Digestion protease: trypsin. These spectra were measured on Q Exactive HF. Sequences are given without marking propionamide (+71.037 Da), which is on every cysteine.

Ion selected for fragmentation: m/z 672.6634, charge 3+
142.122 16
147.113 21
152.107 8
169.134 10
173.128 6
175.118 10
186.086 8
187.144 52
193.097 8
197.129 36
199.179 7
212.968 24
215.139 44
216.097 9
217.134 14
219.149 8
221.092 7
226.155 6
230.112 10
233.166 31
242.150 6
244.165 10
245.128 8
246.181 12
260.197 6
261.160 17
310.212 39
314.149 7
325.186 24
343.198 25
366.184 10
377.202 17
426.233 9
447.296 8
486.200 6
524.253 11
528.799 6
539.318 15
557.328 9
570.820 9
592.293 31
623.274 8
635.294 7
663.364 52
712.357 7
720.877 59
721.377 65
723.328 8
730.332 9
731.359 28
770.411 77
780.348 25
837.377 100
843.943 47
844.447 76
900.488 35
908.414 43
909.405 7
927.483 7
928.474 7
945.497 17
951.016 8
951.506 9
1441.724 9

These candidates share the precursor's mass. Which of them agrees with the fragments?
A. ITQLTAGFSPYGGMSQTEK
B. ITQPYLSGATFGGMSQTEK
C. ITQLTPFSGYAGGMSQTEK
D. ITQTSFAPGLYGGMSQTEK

C
Looking at matched b and y ions, we get 10 for A, 8 for B, 12 for C and 8 for D.

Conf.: very high
Fragment ions: 147.113 y1; 186.086 int AGG; 187.144 a2; 197.129 b2-H2O; 215.139 b2; 325.186 b3-H2O; 343.198 b3; 377.202 y3; 539.318 b5-H2O; 557.328 b5; 592.293 y5; 723.328 y6; 730.332 y14++; 780.348 y7; 837.377 y8; 908.414 y9; 927.483 b9-H2O; 928.474 b9-NH3; 945.497 b9